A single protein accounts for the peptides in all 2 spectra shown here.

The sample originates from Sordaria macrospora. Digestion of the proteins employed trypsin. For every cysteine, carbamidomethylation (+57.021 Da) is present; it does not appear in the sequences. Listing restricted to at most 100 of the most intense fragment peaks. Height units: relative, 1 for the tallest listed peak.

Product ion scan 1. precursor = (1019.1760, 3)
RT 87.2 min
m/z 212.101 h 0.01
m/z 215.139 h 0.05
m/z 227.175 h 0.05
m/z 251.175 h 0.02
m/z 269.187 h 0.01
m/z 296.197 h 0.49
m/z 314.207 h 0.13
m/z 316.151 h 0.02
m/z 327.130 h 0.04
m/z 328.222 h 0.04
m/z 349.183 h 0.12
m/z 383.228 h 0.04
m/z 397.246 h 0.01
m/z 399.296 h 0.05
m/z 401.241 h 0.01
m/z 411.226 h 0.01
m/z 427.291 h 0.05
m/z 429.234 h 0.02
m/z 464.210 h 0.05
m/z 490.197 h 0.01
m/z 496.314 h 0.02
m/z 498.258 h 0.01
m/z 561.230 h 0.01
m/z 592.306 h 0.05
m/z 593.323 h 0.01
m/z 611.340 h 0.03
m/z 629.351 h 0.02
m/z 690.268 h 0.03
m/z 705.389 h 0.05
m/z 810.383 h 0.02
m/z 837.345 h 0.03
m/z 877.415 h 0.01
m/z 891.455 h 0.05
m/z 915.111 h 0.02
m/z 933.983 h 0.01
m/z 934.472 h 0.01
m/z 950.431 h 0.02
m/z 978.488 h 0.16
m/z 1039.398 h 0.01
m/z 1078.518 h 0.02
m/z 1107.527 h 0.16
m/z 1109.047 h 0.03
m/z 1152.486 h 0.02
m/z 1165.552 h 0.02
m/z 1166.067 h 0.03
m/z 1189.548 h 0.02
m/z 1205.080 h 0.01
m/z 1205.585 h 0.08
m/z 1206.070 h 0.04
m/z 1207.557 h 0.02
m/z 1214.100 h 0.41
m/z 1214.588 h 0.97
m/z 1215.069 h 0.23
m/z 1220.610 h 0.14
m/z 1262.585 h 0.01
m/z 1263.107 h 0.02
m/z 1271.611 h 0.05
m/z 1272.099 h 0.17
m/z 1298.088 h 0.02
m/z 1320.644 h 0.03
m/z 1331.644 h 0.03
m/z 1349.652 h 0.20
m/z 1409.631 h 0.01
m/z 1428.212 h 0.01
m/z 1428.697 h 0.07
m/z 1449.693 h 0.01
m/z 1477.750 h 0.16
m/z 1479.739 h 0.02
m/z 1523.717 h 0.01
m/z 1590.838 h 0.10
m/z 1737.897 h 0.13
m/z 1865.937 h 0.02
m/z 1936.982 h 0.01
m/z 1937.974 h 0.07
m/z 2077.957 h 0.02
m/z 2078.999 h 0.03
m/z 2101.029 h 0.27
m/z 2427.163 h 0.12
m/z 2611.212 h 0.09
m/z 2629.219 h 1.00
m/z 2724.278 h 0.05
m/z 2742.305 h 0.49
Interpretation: VTILSDPNDYAEFLKELESGEIKDSSR (high, 99%)
What each peak is:
ion	m/z
y3 +SSR	349.183
y4 +D	464.210
y5 +K	592.306
y6 +I	705.389
y8 +GE	891.455
y9 +S	978.488
y10 +E	1107.527
y11 +L	1220.610
y12 +E	1349.652
y13 +K	1477.750
y14 +L	1590.838
y15 +F	1737.897
y16++ +E	933.983
y17 +A	1937.974
y18 +Y	2101.029
y20++ +ND	1165.552
y21 +P	2427.163
y21++	1214.100
y22++ +D	1271.611
y23 +S	2629.219
y24 +L	2742.305
y25++ +I	1428.212
b3 +VTI	314.207
b4 +L	427.291
b6 +SD	629.351
y12-H2O	1331.644
y21-H2O++	1205.080
y21-NH3++	1205.585
y22-H2O++	1262.585
y23-H2O	2611.212
y24-H2O	2724.278
b3-H2O	296.197
b5-H2O	496.314
b6-H2O	611.340
a4	399.296
internal PN	212.101
internal TI	215.139
internal IL	227.175
internal LSD	316.151
internal DPN	327.130
internal TIL	328.222
internal ILSD	429.234
internal PNDY	490.197
internal PNDYA	561.230
internal PNDYAE	690.268

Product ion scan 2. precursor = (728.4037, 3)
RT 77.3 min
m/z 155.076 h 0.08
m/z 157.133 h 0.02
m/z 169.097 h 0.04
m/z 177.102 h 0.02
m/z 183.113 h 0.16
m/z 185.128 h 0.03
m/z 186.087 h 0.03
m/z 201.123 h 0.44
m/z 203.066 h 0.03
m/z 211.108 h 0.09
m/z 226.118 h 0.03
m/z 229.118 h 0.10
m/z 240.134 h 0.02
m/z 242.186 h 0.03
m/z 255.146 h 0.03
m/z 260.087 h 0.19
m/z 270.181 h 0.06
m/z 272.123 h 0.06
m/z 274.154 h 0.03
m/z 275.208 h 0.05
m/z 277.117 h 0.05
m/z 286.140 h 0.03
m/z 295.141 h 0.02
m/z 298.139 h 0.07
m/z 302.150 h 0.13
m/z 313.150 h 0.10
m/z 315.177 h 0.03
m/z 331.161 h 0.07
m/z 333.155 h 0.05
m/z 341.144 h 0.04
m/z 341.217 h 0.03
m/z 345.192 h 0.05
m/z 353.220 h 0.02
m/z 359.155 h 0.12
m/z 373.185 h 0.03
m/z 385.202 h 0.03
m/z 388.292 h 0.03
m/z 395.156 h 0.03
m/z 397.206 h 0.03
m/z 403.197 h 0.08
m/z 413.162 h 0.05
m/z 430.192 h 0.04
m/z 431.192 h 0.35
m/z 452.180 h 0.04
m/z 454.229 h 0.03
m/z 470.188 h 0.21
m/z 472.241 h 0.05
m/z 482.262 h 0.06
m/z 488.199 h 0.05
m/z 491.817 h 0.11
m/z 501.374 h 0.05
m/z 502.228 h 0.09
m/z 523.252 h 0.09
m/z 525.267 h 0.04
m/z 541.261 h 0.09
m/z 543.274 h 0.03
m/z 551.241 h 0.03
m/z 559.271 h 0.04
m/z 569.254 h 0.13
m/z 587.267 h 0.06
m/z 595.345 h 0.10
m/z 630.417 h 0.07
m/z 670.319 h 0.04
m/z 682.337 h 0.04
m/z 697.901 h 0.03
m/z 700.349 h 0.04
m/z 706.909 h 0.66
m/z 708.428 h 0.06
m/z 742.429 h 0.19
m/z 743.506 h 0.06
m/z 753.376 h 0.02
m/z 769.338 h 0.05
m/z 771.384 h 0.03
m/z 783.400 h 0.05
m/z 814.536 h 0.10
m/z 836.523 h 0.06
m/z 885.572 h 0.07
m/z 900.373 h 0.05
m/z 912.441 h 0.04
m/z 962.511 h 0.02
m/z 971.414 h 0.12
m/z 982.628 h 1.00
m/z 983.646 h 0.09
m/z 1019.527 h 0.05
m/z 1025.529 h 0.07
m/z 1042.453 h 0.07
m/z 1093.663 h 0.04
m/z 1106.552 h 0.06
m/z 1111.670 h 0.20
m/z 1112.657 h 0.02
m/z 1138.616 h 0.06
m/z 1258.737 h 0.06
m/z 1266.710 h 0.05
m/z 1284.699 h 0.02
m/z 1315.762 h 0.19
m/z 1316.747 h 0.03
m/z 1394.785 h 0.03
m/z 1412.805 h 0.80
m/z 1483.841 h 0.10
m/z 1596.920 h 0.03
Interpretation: EVSDGVIAPGFEPAAIEILKK (high, 99%)
What each peak is:
ion	m/z
y2 +KK	275.208
y3 +L	388.292
y4 +I	501.374
y5 +E	630.417
y6 +I	743.506
y7 +A	814.536
y8 +A	885.572
y9 +P	982.628
y9++	491.817
y10 +E	1111.670
y11 +F	1258.737
y12 +G	1315.762
y13 +P	1412.805
y13++	706.909
y14 +A	1483.841
y14++	742.429
y15 +I	1596.920
b2 +EV	229.118
b5 +SDG	488.199
b6 +V	587.267
b7 +I	700.349
b8 +A	771.384
y10-H2O	1093.663
y13-H2O	1394.785
y13-H2O++	697.901
b2-H2O	211.108
b3-H2O	298.139
b4-H2O	413.162
b5-H2O	470.188
b6-H2O	569.254
b7-H2O	682.337
b8-H2O	753.376
a2	201.123
a6	559.271
internal IA-CO	157.133
internal AP	169.097
internal IA	185.128
internal SD	203.066
internal APG	226.118
internal PAA	240.134
internal LK	242.186
internal SDG	260.087
internal GVI	270.181
internal DGV	272.123
internal FE	277.117
internal PGF	302.150
internal GVIA	341.217
internal PAAI	353.220
internal VSDG	359.155
internal APGF	373.185
internal PGFE	431.192
internal PAAIE	482.262
internal PAAIEI	595.345

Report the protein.
MGS-like domain-containing protein (SMACR_05730, A0A8S8ZBR0).

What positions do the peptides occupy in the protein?
VTILSDPNDYAEFLKELESGEIKDSSR (143-169), EVSDGVIAPGFEPAAIEILKK (336-356).

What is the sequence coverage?
48 of 594 amino acid residues (8%).